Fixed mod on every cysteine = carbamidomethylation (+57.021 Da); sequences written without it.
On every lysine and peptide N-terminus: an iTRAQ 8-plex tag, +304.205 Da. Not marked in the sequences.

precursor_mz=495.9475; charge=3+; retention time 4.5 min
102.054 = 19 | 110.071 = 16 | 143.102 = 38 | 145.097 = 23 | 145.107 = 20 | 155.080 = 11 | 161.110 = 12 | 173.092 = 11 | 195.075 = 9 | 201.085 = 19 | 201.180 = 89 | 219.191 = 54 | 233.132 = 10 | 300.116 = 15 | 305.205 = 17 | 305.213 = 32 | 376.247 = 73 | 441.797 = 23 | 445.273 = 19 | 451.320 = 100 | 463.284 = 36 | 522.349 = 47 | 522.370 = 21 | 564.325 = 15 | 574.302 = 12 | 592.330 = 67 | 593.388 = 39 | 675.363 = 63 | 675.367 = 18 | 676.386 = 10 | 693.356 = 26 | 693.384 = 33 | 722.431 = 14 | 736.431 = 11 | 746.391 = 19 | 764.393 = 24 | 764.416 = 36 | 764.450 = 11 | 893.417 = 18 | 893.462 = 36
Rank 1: ASETAEAAK
Match probability: 99%
Other contenders: none close
Modified residues: only the fixed ones
Molecular formula: C49[13C]14H108N16[15N]2O22
Calculated monoisotopic mass: 1484.8296 Da
Precursor error: -6.0 ppm
Explained intensity: 60%
Cleavages seen: 8 of 8
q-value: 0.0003
Precursor neutral mass: 1484.821 Da
Residues the ladder does not order: none
Peak annotations:
- 102.054: Imm-E
- 145.097: internal TA-CO
- 155.080: internal TA-H2O
- 173.092: internal TA
- 305.213: cleaved tag
- 376.247: b1+
- 445.273: b2-H2O+
- 451.320: y1+
- 463.284: b2+
- 522.349: y2+
- 564.325: a3+
- 574.302: b3-H2O+
- 592.330: b3+
- 593.388: y3+
- 675.363: b4-H2O+
- 693.384: b4+
- 722.431: y4+
- 746.391: b5-H2O+
- 764.416: b5+
- 893.462: b6+

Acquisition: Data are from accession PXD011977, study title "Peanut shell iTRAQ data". The material is from Arachis hypogaea. Experimental condition: run type: fraction series; material: shell; extract: high-pH reversed-phase peptide fraction; itraq channels: mixed treatment conditions. Digestion protease: trypsin. MS/MS acquired on TripleTOF 5600.